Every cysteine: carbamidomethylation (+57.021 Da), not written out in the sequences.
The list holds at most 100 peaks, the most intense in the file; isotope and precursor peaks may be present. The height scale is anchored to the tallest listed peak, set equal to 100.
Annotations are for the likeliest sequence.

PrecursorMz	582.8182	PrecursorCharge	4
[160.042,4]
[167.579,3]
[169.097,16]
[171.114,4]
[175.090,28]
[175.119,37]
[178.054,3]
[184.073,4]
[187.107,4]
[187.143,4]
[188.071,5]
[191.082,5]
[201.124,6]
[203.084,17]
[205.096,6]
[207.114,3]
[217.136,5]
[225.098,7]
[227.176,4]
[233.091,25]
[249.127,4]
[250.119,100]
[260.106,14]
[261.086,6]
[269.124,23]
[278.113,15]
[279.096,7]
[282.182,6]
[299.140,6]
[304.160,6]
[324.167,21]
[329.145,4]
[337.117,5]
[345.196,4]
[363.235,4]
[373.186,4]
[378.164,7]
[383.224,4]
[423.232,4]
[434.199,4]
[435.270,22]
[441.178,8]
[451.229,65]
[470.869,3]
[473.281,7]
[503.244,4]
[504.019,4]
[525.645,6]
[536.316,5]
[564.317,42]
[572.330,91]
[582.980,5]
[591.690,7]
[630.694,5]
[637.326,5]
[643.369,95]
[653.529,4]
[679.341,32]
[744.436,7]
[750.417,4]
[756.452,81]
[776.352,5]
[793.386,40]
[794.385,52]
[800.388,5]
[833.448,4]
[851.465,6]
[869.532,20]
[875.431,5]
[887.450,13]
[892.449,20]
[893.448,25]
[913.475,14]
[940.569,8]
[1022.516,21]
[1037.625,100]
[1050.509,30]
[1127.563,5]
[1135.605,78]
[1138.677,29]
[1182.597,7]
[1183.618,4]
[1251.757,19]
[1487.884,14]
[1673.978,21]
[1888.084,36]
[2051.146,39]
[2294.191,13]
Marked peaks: 175.119 = y_1, 435.270 = y_3, 572.330 = y_4, 643.369 = y_5, 756.452 = y_6, 869.532 = y_7, 940.569 = y_8, 1037.625 = y_9, 1138.677 = y_10, 1251.757 = y_11, 1487.884 = y_13, 744.436 = y_13++, 525.645 = y_14+++, 1673.978 = y_15, 591.690 = y_16+++, 1888.084 = y_17, 2051.146 = y_18, 278.113 = b_2, 441.178 = b_3, 260.106 = b_2-H2O, 261.086 = b_2-NH3, 250.119 = a_2, 169.097 = internal PA, 187.107 = internal VS, 225.098 = internal SH, 227.176 = internal II, 279.096 = internal YD, 282.182 = internal PAI, 324.167 = internal VSH, 378.164 = internal YDV, 423.232 = internal VVSH
Top hit: NYYDVVSHVITPAIIAHFIR [high]
Precursor mass error: +0.5 ppm; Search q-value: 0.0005; Precursor neutral mass: 2327.244 Da; Stretches of unproven order: N1-Y2, H8-V9, F18-I19

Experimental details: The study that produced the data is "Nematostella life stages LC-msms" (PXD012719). Species sampled: Nematostella vectensis. Digestion of the proteins employed trypsin. Spectra from Q Exactive. Note that fragments of known charge are reported as if singly charged.